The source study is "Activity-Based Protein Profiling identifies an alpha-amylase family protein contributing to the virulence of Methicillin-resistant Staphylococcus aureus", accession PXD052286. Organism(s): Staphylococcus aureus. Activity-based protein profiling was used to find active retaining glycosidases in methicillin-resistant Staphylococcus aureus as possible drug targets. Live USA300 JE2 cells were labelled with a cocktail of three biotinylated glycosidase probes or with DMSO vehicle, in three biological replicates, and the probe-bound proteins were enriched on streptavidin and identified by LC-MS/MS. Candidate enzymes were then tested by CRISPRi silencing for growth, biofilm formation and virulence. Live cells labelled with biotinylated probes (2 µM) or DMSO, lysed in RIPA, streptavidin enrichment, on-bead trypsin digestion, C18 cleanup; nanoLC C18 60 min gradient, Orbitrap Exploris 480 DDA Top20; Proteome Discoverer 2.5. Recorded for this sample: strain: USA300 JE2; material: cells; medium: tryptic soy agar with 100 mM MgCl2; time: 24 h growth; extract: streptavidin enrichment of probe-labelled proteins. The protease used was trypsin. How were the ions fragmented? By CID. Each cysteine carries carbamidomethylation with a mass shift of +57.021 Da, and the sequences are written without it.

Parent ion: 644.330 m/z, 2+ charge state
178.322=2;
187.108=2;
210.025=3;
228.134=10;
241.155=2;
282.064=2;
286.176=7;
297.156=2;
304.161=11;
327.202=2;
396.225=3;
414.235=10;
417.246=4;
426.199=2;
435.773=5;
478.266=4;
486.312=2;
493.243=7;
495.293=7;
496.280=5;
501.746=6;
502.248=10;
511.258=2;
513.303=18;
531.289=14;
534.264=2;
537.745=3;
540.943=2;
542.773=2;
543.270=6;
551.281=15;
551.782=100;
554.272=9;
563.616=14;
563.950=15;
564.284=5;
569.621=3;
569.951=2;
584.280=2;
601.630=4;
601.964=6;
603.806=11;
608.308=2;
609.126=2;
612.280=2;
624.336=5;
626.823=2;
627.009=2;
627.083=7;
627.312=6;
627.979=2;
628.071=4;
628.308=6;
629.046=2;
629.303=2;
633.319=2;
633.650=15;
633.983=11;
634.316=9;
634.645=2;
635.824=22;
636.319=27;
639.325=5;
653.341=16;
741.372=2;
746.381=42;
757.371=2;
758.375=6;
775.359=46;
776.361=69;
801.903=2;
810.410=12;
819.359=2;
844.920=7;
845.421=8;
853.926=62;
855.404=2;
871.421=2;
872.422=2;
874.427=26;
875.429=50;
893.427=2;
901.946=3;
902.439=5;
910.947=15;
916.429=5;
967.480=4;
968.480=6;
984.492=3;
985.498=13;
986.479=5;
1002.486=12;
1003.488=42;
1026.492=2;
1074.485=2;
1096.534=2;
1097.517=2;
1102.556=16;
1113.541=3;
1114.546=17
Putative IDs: {"SVVQVEDNIER": "99%"}
Mods: none | Formula: C53H90N16O21 | Share of listed intensity explained: 24% | Bonds covered: 8 of 10 | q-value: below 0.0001 | Observed mass: 1286.645 Da | Order not fixed by the main ion series: S1-V2, E6-D7
Labelled peaks:
775.359  y6
874.427  y7
635.824  p-17^2
513.303  b5
551.281  y9^2
531.289  y4
1002.486  y8
304.161  y2
414.235  b4
286.176  b3
495.293  b5-18
628.308  y5-18
501.746  y8^2
496.280  b5-17
624.336  b6-18
417.246  y3
967.480  b9-17
984.492  b9
396.225  b4-18
1113.541  b10
327.202  VVQ internal
187.108  b2
757.371  b7
542.773  y9-17^2
871.421  b8